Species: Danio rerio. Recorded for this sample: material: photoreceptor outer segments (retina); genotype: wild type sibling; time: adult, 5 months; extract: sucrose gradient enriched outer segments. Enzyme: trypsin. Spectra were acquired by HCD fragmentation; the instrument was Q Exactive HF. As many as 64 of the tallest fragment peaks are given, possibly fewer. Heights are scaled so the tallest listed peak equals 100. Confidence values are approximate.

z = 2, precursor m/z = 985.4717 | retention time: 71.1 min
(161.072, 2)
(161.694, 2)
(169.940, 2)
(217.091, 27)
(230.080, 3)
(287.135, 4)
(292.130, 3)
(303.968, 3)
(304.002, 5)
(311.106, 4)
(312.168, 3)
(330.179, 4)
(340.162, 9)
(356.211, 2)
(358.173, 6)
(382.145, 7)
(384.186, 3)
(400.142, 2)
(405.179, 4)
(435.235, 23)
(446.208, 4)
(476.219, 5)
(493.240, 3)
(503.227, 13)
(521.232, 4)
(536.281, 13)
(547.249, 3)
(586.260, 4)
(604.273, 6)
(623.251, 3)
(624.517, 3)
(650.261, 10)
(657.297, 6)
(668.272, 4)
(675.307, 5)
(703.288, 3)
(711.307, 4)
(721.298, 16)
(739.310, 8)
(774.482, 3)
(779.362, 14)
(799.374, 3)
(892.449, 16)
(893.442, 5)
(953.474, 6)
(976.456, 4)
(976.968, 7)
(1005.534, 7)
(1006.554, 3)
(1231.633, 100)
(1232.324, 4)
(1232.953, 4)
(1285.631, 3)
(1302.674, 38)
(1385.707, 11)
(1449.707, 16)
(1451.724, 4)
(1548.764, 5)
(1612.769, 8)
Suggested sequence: AGTGAYM[+15.9949]APEILNETPYR
Conf.: confident
Modifications: oxidation on M7
Monoisotopic mass: 1968.9251 Da
Precursor mass error: +1.9 ppm
Bonds covered: 10 of 17
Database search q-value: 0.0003
Taxon: Danio rerio
Residues whose order the peaks leave open: A1-G4, P9-E10, N13-E14, P16-R18
Labelled peaks: 435.235 (y3) | 536.281 (y4) | 779.362 (y6) | 892.449 (y7) | 1005.534 (y8) | 1231.633 (y10) | 1302.674 (y11) | 1449.707 (y12) | 1612.769 (y13) | 287.135 (b4) | 358.173 (b5) | 521.232 (b6) | 668.272 (b7) | 739.310 (b8) | 1285.631 (y11-NH3) | 1385.707 (y12-CH4SO) | 1548.764 (y13-CH4SO) | 340.162 (b5-H2O) | 503.227 (b6-H2O) | 604.273 (b7-CH4SO) | 650.261 (b7-H2O) | 675.307 (b8-CH4SO) | 721.298 (b8-H2O) | 330.179 (a5) | 493.240 (a6) | 953.474 (precursor-CH4SO^2) | 976.456 (precursor-H2O^2) | 976.968 (precursor-NH3^2) | 292.130 (internal-GAY) | 311.106 (internal-YM[+15.9949]) | 382.145 (internal-AYM[+15.9949])